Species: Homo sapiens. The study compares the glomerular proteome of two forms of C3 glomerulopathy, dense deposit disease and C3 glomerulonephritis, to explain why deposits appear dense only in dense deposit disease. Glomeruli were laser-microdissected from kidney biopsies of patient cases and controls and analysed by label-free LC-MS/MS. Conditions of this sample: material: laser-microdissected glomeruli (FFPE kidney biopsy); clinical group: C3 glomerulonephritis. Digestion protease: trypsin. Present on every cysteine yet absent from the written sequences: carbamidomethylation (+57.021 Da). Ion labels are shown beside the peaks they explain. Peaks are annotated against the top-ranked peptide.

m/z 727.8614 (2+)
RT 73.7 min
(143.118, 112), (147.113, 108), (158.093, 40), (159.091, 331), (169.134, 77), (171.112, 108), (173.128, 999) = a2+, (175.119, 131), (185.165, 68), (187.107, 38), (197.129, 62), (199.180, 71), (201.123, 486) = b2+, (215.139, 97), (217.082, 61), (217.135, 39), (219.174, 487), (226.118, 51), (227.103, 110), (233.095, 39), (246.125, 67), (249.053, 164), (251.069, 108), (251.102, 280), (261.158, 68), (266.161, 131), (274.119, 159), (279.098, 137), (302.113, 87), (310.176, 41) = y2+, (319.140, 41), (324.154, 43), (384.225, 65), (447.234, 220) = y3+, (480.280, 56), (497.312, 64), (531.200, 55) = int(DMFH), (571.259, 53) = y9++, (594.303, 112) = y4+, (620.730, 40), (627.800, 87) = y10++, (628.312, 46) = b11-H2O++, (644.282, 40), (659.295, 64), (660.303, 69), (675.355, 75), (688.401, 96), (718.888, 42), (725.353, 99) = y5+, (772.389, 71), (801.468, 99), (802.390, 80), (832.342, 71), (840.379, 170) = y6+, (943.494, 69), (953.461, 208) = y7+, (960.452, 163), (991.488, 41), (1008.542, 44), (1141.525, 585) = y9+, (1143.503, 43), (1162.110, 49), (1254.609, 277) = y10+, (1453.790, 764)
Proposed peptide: SIIGMIDMFHKY - near certain, 99%
Mods: none | Molecular formula: C67H103N15O17S2 | Share of listed intensity explained: 39% | Bonds covered: 8 of 11 | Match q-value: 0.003 | Measured neutral mass: 1453.708 Da | Peptide ends: one end was not made by the enzyme | Order taken from the database: S1-I2, G4-M5, K11-Y12